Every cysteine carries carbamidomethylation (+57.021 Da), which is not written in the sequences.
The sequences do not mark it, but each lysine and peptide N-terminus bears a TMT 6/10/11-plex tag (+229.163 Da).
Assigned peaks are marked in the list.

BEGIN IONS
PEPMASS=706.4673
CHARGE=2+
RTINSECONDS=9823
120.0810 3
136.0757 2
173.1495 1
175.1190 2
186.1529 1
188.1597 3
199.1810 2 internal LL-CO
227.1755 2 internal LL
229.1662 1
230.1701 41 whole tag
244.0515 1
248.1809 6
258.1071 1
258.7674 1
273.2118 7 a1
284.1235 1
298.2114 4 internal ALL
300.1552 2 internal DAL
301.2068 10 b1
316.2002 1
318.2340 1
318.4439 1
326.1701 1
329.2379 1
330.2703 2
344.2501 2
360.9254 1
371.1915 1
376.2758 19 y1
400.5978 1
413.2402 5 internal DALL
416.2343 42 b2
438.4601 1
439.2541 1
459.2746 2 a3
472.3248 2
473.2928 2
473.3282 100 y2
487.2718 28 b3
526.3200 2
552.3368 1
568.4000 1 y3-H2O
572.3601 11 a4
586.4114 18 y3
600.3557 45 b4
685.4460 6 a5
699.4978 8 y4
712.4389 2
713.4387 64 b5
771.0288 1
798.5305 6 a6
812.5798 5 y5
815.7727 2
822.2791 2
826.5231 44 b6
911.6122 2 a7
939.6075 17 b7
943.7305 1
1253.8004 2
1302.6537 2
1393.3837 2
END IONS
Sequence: ADALLIIPK
Confidence in the match: 99%
Formula: C61[13C]8H120N12[15N]2O16; Calculated monoisotopic mass: 1410.9216 Da; Error: -1.1 ppm; Bonds covered: 8 of 8; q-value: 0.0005; Order taken from the database: none

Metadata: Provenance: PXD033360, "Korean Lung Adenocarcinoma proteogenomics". organism=Homo sapiens. Sample conditions: material: lung tissue; clinical group: never-smoker lung adenocarcinoma without EGFR or ALK alteration; extract: tryptic peptides, high-pH reversed-phase fraction, global proteome; fraction: 21. Enzyme: trypsin. Instrument: Q Exactive; fragmentation: HCD.